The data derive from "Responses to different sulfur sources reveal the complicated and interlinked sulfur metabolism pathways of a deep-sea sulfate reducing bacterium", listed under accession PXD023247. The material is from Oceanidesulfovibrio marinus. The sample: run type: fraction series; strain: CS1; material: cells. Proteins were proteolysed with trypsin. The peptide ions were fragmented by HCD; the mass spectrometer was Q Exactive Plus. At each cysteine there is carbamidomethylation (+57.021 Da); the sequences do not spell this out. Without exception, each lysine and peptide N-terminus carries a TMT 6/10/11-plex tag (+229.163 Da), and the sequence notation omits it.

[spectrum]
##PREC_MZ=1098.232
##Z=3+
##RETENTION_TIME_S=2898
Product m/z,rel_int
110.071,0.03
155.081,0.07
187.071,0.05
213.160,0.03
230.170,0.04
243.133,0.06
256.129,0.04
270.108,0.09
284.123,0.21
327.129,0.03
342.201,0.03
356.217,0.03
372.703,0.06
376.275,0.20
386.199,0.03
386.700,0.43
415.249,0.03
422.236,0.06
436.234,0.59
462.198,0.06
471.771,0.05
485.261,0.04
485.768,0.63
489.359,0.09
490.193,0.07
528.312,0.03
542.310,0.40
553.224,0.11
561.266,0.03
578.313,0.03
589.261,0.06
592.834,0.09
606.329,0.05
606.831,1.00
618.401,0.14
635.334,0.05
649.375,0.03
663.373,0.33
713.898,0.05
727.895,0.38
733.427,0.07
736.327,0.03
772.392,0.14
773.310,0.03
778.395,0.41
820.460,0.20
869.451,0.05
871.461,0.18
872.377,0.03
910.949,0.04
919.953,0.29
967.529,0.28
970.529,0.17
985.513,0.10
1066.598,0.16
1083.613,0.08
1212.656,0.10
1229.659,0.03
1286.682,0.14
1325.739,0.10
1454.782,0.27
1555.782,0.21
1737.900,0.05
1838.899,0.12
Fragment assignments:
376.275 → y1
489.359 → y2
618.401 → y3
733.427 → y4
820.460 → y5
967.529 → y6
1066.598 → y7
1229.659 → y8
1286.682 → y9
1555.782 → y12
778.395 → y12++
1838.899 → y15
919.953 → y15++
415.249 → b2
578.313 → b3
635.334 → b4
772.392 → b5
386.700 → b5++
871.461 → b6
436.234 → b6++
970.529 → b7
485.768 → b7++
1083.613 → b8
542.310 → b8++
1212.656 → b9
606.831 → b9++
1325.739 → b10
663.373 → b10++
1454.782 → b11
727.895 → b11++
1737.900 → b14
869.451 → b14++
606.329 → y8-H2O++
910.949 → y15-H2O++
155.081 → int(PG)
187.071 → int(GE)
213.160 → int(VL)
243.133 → int(LE)
270.108 → int(PGD)
284.123 → int(EPG)
327.129 → int(PGDG)
342.201 → int(VLE)
356.217 → int(LEL)
485.261 → int(LELE)
490.193 → int(PGDGY)
553.224 → int(PGEPGD)
589.261 → int(PGDGYV)
110.071 → imm. H
230.170 → whole tag
Likeliest peptide: GQYGHVVLELEPGEPGDGYVFSDEIK, very high
Modifications: only the fixed ones | Elemental formula: C144[13C]8H228N32[15N]2O47 | Theoretical neutral mass: 3291.6705 Da | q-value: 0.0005 | Protein match: Elongation factor G (fusA, A0A6P1ZH09) | Residues: 505-530 | Taxon: Oceanidesulfovibrio marinus | Order not fixed by the main ion series: G1-Q2, P12-E14, P15-D17